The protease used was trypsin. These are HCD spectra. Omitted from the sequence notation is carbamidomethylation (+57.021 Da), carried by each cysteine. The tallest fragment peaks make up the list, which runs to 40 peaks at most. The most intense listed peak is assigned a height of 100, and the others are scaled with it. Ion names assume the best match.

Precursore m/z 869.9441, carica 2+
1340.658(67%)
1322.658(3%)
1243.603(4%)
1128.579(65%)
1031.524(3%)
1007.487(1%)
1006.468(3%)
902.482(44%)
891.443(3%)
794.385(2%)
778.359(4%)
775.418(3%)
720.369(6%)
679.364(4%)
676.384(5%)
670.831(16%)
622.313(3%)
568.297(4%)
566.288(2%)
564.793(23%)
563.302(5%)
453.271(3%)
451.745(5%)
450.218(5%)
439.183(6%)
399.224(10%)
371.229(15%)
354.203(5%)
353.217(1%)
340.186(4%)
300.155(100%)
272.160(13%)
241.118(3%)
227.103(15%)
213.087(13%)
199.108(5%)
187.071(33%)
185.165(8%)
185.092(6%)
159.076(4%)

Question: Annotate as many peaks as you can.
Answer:
- y(4), 450.22
- y(5), 563.30
- y(6), 676.38
- y(8), 902.48
- y(8)++, 451.75
- y(9), 1031.52
- y(10), 1128.58
- y(10)++, 564.79
- y(11), 1243.60
- y(12), 1340.66
- y(12)++, 670.83
- y(13)++, 720.37
- b(2), 187.07
- b(3), 300.16
- b(4), 399.22
- y(12)-H2O, 1322.66
- a(2), 159.08
- a(3), 272.16
- a(4), 371.23
- internal PD-CO, 185.09
- internal PE-CO, 199.11
- internal PD, 213.09
- internal PE, 227.10
- internal PEL, 340.19
- internal PDPE, 439.18
- internal PELI, 453.27
- internal PELID, 568.30
- internal PEPELI, 679.36

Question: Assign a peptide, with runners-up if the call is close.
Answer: GELVPDPEPELIDSTK
Confidence: 99%

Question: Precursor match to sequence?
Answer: Calc. m/z 869.9409, error +3.7 ppm.

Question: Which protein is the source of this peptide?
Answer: Neuropeptide Y receptor type 2 (NPY2R, P49146), residues 30 to 45.

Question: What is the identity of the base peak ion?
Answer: m/z 300.155 is labelled b(3), which refers to the first 3 residues (GEL), charge 1+.

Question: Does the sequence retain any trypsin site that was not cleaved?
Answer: Missed sites: 0.